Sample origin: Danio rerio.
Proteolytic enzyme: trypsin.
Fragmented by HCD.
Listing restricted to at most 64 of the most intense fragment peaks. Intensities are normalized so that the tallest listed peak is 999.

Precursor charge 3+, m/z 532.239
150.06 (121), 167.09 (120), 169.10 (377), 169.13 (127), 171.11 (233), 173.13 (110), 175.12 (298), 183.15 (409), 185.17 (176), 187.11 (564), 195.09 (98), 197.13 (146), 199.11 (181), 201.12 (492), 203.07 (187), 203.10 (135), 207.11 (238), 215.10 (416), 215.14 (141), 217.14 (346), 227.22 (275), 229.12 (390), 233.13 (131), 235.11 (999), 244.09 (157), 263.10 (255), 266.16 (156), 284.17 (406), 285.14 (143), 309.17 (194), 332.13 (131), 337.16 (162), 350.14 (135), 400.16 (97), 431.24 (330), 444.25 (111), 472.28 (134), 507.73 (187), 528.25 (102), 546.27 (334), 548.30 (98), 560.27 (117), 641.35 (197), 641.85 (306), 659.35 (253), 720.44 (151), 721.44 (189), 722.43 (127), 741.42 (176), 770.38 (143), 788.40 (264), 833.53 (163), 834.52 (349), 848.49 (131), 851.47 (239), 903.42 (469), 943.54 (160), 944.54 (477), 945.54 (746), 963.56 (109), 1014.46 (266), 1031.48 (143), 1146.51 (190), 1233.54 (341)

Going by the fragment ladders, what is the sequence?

For precursor m/z 532.239 and charge 3+: neutral mass 1593.695 Da.

The y-ion series, read from the C-terminus, with a start of 19.018 (water plus a proton):
y2 284.17: +265.15 = a gap (could be H + K, in either order)
y3 431.24: +147.07 = F
y4 546.27: +115.03 = D
y5 659.35: +113.08 = L/I
y6 788.40: +129.05 = E
y7 903.42: +115.02 = D
y8 1031.48: +128.06 = Q
y9 1146.51: +115.03 = D
y10 1233.54: +87.03 = S
From the end of the y ladder to the whole peptide (MH+): 361.16 = a stretch that the mass alone does not identify

That gives {361.16}SDQDELDF{265.15}; these steps do not settle the rest. Any L could be I.

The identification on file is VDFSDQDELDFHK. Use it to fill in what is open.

361.16: VDF, 361.164 by calculation
265.15: HK, 265.154 by calculation
The peptide's calculated mass is 1593.695 Da.

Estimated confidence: 99%
Fragment ions: {"y2": 284.17, "y3": 431.24, "y4": 546.27, "y5": 659.35, "y6": 788.40, "y7": 903.42, "y8": 1031.48, "y9": 1146.51, "y10": 1233.54, "b2": 215.10, "y2-H2O": 266.16, "y4-H2O": 528.25, "y6-H2O": 770.38, "y8-NH3": 1014.46, "y8-NH3++": 507.73, "a2": 187.11, "internal-DFS-H2O": 332.13, "internal-DFS": 350.14, "internal-DFH": 400.16}